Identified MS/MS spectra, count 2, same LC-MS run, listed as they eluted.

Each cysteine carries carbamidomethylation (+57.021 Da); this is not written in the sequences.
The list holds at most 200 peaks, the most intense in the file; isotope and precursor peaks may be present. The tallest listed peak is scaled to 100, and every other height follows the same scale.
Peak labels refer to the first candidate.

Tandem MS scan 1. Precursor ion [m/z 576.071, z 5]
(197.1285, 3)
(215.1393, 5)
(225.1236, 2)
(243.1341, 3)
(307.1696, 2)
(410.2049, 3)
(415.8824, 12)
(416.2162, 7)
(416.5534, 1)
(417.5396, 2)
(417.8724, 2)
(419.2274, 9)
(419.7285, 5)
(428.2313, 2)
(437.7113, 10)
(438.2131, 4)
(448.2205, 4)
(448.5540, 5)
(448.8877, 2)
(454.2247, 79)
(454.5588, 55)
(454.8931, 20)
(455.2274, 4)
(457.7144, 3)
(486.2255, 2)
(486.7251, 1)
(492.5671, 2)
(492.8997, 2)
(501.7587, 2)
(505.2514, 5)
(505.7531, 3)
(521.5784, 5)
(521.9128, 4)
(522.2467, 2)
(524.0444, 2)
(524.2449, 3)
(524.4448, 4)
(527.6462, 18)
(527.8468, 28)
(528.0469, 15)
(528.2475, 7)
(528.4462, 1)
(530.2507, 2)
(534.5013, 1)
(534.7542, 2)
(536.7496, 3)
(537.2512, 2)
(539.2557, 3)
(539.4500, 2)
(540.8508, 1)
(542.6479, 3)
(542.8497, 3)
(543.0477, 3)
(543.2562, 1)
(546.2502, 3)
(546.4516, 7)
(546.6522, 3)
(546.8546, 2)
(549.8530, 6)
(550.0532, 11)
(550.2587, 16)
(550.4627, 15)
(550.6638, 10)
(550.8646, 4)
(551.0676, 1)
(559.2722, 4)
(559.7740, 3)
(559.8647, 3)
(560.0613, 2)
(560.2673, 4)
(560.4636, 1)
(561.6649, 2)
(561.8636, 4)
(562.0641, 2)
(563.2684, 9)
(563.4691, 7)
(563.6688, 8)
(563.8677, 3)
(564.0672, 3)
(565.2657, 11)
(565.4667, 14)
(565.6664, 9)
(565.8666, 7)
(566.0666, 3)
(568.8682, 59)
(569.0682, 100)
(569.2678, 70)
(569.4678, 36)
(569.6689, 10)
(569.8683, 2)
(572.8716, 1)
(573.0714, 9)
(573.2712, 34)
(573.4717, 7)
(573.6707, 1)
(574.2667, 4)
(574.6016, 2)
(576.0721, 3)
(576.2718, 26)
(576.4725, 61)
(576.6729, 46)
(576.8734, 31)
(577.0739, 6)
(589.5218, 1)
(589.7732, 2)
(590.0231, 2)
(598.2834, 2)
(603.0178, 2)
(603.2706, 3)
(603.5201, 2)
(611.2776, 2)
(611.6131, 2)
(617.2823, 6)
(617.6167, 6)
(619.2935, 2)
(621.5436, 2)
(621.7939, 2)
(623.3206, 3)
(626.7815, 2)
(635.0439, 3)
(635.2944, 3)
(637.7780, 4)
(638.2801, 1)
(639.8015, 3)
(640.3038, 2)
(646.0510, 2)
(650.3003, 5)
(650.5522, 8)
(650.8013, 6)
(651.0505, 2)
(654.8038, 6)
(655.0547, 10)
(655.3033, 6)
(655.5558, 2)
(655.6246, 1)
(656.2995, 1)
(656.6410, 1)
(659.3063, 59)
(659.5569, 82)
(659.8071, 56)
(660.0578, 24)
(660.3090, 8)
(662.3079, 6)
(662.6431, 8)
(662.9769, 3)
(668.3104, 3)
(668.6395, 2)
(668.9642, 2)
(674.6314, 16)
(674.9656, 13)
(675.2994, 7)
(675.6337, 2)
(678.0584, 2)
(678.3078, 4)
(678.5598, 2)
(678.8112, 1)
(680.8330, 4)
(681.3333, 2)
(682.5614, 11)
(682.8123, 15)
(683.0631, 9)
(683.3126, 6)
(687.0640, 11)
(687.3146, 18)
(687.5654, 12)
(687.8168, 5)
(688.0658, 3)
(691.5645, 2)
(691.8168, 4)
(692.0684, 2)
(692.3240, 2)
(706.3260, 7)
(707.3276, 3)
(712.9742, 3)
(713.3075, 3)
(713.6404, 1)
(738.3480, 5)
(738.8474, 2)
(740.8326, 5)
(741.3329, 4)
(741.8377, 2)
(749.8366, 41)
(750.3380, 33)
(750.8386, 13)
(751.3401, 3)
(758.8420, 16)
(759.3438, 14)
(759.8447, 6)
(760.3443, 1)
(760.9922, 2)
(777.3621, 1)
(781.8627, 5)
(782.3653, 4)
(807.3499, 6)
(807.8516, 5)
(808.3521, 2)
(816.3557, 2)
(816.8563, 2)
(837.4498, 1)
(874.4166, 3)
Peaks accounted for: y5 = 619.2935; y6 = 706.3260; y7 = 777.3621; y8 = 874.4166; y8^2+ = 437.7113; y9^2+ = 501.7587; y10^2+ = 559.2722; y11^2+ = 623.3206; y11^3+ = 415.8824; y12^2+ = 680.8330; y12^3+ = 454.2247; y13^2+ = 738.3480; y13^3+ = 492.5671; y14^2+ = 781.8627; y14^3+ = 521.5784; y16^3+ = 574.2667; y17^3+ = 617.2823; y18^3+ = 655.6246; y19^3+ = 674.6314; y20^3+ = 712.9742; y22^3+ = 760.9922; y25^5+ = 527.6462; b2 = 243.1341; b8^2+ = 428.2313; b15^2+ = 758.8420; b16^2+ = 816.3557; b19^3+ = 668.3104; b2-18 = 225.1236; b8-18 = 837.4498; b8-18^2+ = 419.2274; b10-18^2+ = 505.2514; b12-18^2+ = 598.2834; b15-18^2+ = 749.8366; b16-18^2+ = 807.3499; a2 = 215.1393; prec^5+ = 576.0721; y11^3+ isotope = 416.2162; y11^3+ 2nd isotope = 416.5534; b8-18^2+ isotope = 419.7285; y8^2+ isotope = 438.2131; y12^3+ isotope = 454.5588; y12^3+ 2nd isotope = 454.8931; y12^3+ 3rd isotope = 455.2274; y13^3+ isotope = 492.8997; b10-18^2+ isotope = 505.7531; y14^3+ isotope = 521.9128; y14^3+ 2nd isotope = 522.2467; y25^5+ isotope = 527.8468; y25^5+ 2nd isotope = 528.0469; y25^5+ 3rd isotope = 528.2475; y10^2+ isotope = 559.7740; y16^3+ isotope = 574.6016; y17^3+ isotope = 617.6167; b19^3+ isotope = 668.6395; y19^3+ isotope = 674.9656; y19^3+ 2nd isotope = 675.2994; y19^3+ 3rd isotope = 675.6337; y12^2+ isotope = 681.3333; y6 isotope = 707.3276; y20^3+ isotope = 713.3075; y20^3+ 2nd isotope = 713.6404; y13^2+ isotope = 738.8474; b15-18^2+ isotope = 750.3380; b15-18^2+ 2nd isotope = 750.8386; b15-18^2+ 3rd isotope = 751.3401; b15^2+ isotope = 759.3438; b15^2+ 2nd isotope = 759.8447; b15^2+ 3rd isotope = 760.3443; y14^2+ isotope = 782.3653; b16-18^2+ isotope = 807.8516; b16-18^2+ 2nd isotope = 808.3521; b16^2+ isotope = 816.8563
Top hit: ELPKKGSDGDEGTSDDKDKPASDKDEL
Confidence: highly likely
PTMs: none; Measured neutral mass: 2875.319 Da

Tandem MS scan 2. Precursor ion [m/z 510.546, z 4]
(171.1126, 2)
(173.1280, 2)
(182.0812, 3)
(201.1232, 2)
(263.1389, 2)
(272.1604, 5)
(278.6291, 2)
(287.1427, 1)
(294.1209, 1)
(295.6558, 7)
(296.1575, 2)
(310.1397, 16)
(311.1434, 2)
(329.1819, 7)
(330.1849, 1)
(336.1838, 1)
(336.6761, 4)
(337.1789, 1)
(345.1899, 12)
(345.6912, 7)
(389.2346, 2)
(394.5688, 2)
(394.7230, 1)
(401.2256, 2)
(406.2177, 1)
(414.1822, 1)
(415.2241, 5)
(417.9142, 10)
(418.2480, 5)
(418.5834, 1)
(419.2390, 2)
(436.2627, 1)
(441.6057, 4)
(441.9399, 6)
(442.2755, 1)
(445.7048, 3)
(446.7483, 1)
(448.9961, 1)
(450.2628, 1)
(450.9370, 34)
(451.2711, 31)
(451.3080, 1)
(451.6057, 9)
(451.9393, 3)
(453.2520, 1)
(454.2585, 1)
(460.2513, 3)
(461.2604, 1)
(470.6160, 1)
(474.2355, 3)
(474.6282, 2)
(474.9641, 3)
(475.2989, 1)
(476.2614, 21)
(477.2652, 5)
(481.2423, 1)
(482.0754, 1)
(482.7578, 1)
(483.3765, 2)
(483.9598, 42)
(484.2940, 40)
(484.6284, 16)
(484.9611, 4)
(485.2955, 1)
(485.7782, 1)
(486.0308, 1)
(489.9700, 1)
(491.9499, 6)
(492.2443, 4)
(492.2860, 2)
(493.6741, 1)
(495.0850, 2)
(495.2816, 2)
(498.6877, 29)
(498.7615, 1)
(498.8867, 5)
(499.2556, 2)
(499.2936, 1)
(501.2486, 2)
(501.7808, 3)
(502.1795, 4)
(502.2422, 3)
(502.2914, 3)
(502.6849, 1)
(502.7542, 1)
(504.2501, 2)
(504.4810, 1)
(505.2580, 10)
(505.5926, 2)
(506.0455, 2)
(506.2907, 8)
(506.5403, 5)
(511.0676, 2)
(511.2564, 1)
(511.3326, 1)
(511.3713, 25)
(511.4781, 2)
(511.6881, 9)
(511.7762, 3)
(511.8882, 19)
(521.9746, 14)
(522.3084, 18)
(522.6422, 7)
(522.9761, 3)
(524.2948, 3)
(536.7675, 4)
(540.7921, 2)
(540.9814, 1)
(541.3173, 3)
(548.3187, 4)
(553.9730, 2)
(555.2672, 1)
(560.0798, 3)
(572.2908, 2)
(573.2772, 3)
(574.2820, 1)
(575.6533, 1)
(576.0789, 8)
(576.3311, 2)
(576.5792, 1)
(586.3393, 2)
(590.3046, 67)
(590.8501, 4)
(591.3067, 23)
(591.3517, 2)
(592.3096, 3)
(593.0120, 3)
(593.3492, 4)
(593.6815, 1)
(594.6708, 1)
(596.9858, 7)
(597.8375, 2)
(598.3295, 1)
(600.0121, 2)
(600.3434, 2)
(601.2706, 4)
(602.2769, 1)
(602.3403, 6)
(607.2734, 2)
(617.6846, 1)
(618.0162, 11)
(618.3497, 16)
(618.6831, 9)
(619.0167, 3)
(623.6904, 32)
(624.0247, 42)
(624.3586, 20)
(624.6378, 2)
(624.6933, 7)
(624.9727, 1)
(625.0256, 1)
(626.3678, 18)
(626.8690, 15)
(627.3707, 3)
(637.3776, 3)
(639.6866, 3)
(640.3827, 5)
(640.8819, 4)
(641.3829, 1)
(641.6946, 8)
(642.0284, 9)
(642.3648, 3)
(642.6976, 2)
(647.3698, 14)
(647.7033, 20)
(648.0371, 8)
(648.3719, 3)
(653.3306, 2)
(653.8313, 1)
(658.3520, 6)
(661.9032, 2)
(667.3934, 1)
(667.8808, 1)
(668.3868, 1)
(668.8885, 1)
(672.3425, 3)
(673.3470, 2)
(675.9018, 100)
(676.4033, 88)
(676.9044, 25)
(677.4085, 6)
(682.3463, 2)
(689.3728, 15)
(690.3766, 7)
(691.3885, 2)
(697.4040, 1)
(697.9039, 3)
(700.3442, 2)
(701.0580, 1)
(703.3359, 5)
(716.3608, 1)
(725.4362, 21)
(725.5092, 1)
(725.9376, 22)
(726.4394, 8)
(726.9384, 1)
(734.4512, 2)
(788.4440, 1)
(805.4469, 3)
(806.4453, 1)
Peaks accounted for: y2 = 263.1389; y3 = 419.2390; y4 = 476.2614; y5 = 590.3046; y5^2+ = 295.6558; y6 = 689.3728; y6^2+ = 345.1899; y7 = 788.4440; y7^2+ = 394.7230; y15^3+ = 576.3311; y16^3+ = 600.0121; y16^4+ = 450.2628; y17^3+ = 623.6904; y18^3+ = 647.3698; y18^4+ = 485.7782; b2 = 171.1126; b11^2+ = 590.8501; b12^2+ = 626.3678; b12^3+ = 417.9142; b13^2+ = 675.9018; b13^3+ = 450.9370; b14^2+ = 725.4362; b14^3+ = 483.9598; b15^3+ = 521.9746; b16^3+ = 540.9814; b17^3+ = 593.0120; y5-17 = 573.2772; y5-17^2+ = 287.1427; y6-17 = 672.3425; y6-17^2+ = 336.6761; b13-17^2+ = 667.3934; prec-18^4+ = 506.0455; prec-17^4+ = 506.2907; y5^2+ isotope = 296.1575; y6-17^2+ isotope = 337.1789; y6^2+ isotope = 345.6912; b12^3+ isotope = 418.2480; b12^3+ 2nd isotope = 418.5834; b13^3+ isotope = 451.2711; b13^3+ 2nd isotope = 451.6057; b13^3+ 3rd isotope = 451.9393; y4 isotope = 477.2652; b14^3+ isotope = 484.2940; b14^3+ 2nd isotope = 484.6284; b14^3+ 3rd isotope = 484.9611; y18^4+ isotope = 486.0308; prec-17^4+ isotope = 506.5403; b15^3+ isotope = 522.3084; b15^3+ 2nd isotope = 522.6422; b15^3+ 3rd isotope = 522.9761; y5-17 isotope = 574.2820; y5 isotope = 591.3067; b11^2+ isotope = 591.3517; y5 2nd isotope = 592.3096; b17^3+ isotope = 593.3492; b17^3+ 2nd isotope = 593.6815; y16^3+ isotope = 600.3434; y17^3+ isotope = 624.0247; y17^3+ 2nd isotope = 624.3586; y17^3+ 3rd isotope = 624.6933; b12^2+ isotope = 626.8690; b12^2+ 2nd isotope = 627.3707; y18^3+ isotope = 647.7033; y18^3+ 2nd isotope = 648.0371; y18^3+ 3rd isotope = 648.3719; y6-17 isotope = 673.3470; b13^2+ isotope = 676.4033; b13^2+ 2nd isotope = 676.9044; b13^2+ 3rd isotope = 677.4085; y6 isotope = 690.3766; b14^2+ isotope = 725.9376; b14^2+ 2nd isotope = 726.4394; b14^2+ 3rd isotope = 726.9384
Top hit: VAAAKVRRAQEAVVNGRPF
Confidence: almost certain
PTMs: none; Measured neutral mass: 2038.155 Da

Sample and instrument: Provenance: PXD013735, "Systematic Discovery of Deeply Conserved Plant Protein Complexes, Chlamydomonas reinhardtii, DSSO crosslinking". Organism(s): Chlamydomonas reinhardtii. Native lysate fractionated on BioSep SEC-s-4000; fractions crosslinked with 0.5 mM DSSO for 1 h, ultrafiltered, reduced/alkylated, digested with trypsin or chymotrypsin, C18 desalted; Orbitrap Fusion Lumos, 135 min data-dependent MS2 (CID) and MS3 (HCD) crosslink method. Sample details: run type: fraction series; strain: UTEX 90; material: whole-cell native extract; treatment: DSSO crosslinking (0.5 mM, 1 hour); extract: size exclusion chromatography fraction of native extract; fraction: SEC fraction 14. Digest: chymotrypsin. Instrument = Orbitrap Fusion Lumos; fragmentation = CID.